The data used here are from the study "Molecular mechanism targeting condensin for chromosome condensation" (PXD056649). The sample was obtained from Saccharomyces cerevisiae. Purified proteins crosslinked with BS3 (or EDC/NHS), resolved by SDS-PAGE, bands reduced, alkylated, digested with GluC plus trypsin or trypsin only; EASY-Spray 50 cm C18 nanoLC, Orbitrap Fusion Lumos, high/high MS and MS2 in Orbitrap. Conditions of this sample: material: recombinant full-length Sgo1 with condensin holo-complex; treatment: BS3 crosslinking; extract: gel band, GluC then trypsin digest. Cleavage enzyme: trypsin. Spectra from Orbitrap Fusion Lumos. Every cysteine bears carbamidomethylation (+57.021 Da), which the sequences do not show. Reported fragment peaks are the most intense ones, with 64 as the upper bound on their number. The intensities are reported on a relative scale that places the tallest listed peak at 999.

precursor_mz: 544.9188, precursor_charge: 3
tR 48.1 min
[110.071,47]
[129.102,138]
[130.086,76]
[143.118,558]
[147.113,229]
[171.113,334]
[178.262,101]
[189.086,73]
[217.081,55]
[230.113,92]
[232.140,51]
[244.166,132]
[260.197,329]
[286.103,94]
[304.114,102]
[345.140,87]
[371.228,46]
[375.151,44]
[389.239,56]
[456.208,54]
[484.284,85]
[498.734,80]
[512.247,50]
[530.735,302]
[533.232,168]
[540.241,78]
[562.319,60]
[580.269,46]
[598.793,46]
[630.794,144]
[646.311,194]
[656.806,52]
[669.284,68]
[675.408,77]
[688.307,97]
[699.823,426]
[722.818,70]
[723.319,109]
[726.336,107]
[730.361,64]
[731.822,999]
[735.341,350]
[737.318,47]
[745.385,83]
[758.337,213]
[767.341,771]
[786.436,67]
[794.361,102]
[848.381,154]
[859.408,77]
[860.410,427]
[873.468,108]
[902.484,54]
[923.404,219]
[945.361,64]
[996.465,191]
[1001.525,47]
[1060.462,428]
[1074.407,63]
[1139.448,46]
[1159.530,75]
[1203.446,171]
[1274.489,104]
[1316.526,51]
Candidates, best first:
1. VASDTVHEM(ox)EEELK (high, 99%)
Mods: oxidation on M9 | Order not shown by the fragments: M9-E11
Fragment ions:
- 110.071: imm H
- 129.102: y1-H2O
- 130.086: y1-NH3
- 143.118: a2
- 147.113: y1
- 171.113: b2
- 189.086: int. DT-CO
- 217.081: int. DT
- 260.197: y2
- 286.103: int. SDT-H2O
- 304.114: int. SDT
- 371.228: y3-H2O
- 375.151: int. ASDT
- 389.239: y3
- 456.208: b5-H2O
- 498.734: y8-CH4SO^2+
- 530.735: y8^2+
- 580.269: y9^2+
- 598.793: y10-CH4SO^2+
- 630.794: y10^2+
- 688.307: y11^2+
- 699.823: y12-CH4SO^2+
- 722.818: y12-H2O^2+
- 723.319: y12-H2O^2+ isotope
- 730.361: y6-CH4SO
- 731.822: y12^2+
- 735.341: y13-CH4SO^2+
- 758.337: y13-H2O^2+
- 767.341: y13^2+
- 794.361: y6
- 859.408: y7-CH4SO
- 923.404: y7
- 996.465: y8-CH4SO
- 1060.462: y8
- 1159.530: y9